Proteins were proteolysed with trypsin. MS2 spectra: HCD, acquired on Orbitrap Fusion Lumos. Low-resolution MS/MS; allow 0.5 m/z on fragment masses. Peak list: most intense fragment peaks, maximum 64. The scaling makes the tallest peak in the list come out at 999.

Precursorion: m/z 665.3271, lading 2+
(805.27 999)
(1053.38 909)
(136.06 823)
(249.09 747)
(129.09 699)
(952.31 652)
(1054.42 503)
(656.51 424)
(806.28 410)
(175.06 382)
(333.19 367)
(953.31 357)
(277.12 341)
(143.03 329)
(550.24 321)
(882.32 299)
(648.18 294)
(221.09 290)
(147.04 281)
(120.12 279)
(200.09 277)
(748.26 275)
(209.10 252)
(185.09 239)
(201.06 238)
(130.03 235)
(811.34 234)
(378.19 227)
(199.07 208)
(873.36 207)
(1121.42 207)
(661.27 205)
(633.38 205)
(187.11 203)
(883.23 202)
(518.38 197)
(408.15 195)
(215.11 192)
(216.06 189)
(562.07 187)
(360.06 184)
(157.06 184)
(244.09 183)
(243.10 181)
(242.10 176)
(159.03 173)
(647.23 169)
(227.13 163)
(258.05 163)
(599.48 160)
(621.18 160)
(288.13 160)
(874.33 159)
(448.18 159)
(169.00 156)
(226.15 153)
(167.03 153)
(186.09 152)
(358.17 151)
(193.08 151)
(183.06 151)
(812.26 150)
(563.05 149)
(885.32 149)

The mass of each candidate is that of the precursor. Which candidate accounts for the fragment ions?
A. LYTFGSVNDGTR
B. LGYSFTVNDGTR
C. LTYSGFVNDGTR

A
Compare the matched b and y ions: 12 for A, 7 for B and 10 for C.

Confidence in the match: near certain
Peak labels: [(120.12, "immonium F"), (136.06, "immonium Y"), (157.06, "y1-H2O+"), (175.06, "y1+"), (249.09, "a2+"), (258.05, "y2-H2O+"), (277.12, "b2+"), (333.19, "y3+"), (360.06, "b3-H2O+"), (378.19, "b3+"), (448.18, "y4+"), (562.07, "y5+"), (656.51, "precursor-H2O++"), (661.27, "y6+"), (748.26, "y7+"), (805.27, "y8+"), (806.28, "y8+ M+1"), (882.32, "b8+"), (883.23, "b8+ M+1"), (952.31, "y9+"), (953.31, "y9+ M+1"), (1053.38, "y10+")]